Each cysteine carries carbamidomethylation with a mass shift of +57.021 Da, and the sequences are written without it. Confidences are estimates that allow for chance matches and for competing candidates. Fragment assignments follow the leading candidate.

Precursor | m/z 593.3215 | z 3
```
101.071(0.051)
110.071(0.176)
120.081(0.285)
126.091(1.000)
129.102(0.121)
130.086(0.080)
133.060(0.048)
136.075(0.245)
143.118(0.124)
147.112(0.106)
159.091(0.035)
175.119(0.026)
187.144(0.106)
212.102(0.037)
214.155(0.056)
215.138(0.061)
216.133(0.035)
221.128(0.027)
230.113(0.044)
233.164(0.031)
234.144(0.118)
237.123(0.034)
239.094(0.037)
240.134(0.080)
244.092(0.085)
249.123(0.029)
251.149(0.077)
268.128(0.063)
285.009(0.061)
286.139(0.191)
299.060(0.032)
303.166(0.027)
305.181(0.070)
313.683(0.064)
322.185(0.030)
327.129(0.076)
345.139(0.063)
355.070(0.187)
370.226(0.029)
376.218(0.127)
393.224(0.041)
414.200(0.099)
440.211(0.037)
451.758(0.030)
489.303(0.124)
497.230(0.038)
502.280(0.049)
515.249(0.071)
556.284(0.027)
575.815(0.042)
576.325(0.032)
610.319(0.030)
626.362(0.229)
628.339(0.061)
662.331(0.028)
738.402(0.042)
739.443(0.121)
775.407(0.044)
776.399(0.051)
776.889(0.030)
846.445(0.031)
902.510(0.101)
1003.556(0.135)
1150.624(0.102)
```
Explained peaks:
147.112: y1
234.144: y2
305.181: y3
376.218: y4
489.303: y5
626.362: y6
313.683: y6++
739.443: y7
370.226: y7++
902.510: y8
451.758: y8++
1003.556: y9
502.280: y9++
1150.624: y10
575.815: y10++
286.139: b2
414.200: b3
515.249: b4
129.102: y1-H2O
130.086: y1-NH3
216.133: y2-H2O
738.402: y13-NH3++
268.128: b2-H2O
497.230: b4-H2O
249.123: b4-H2O++
610.319: b5-H2O
143.118: a1
187.144: int(TL-CO)
212.102: int(QT-H2O)
215.138: int(TL)
230.113: int(QT)
244.092: int(DQ)
251.149: int(LH)
322.185: int(HLA)
327.129: int(DQT-H2O)
345.139: int(DQT)
393.224: int(HLAA)
101.071: imm Q
110.071: imm H
120.081: imm F
126.091: imm K(ac)-NH3
136.075: imm Y
ID: K[+42.0106]DQTLFTYLHLAASK - firm, 99%
Modifications: acetylation on K1 | Chemical formula: C82H128N20O24 | Precursor error: +0.9 ppm | Cleavages seen: 13 of 14 | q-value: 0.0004 | From protein: Alanine dehydrogenase (SCO1773, Q9S227) | Protein positions: 87-101 | Taxon: Streptomyces coelicolor | Neutral mass: 1776.943 Da

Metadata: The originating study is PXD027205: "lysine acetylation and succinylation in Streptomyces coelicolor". Source organism: Streptomyces coelicolor. The study maps lysine acetylation and succinylation in Streptomyces coelicolor and tests how deleting the sirtuin-type deacylases CobB1 and CobB2 changes them. Wild type was profiled for the acetylome, and wild type, ∆SccobB1 and ∆SccobB2 were quantified in three biological replicates after antibody enrichment of acetylated or succinylated peptides. Sample details: strain: M145; material: mycelium cells; medium: TSB with 50 mM glucose; time: log phase, 2 days. Digestion of the proteins employed trypsin. Recorded with HCD fragmentation (instrument: Q Exactive HF-X).